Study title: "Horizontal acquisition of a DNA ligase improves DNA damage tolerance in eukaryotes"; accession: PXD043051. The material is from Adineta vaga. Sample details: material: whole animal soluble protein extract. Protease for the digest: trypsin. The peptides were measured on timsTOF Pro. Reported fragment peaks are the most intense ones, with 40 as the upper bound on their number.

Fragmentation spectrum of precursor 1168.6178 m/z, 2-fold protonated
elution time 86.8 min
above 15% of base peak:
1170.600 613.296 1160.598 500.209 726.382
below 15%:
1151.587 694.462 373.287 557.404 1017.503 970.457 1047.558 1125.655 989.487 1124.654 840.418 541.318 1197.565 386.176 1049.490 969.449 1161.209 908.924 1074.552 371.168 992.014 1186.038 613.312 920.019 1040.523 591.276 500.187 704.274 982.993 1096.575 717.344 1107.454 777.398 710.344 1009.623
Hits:
#1 NQQELLNEMIDSNIHAILIK | 0.99
Error: +0.2 ppm
Matched intensity: 27%
Backbone bonds with an ion: 10 of 19
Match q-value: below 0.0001
Order not shown by the fragments: N1-Q2, M9-I14, A16-I17, L18-K20
Labelled peaks:
b(3)	371.168
y(3)	373.287
b(4)	500.209
y(5)	557.404
b(5)	613.296
y(6)	694.462
b(6)	726.382
b(7)	840.418
b(8)	969.449
y(18) 2+	1047.558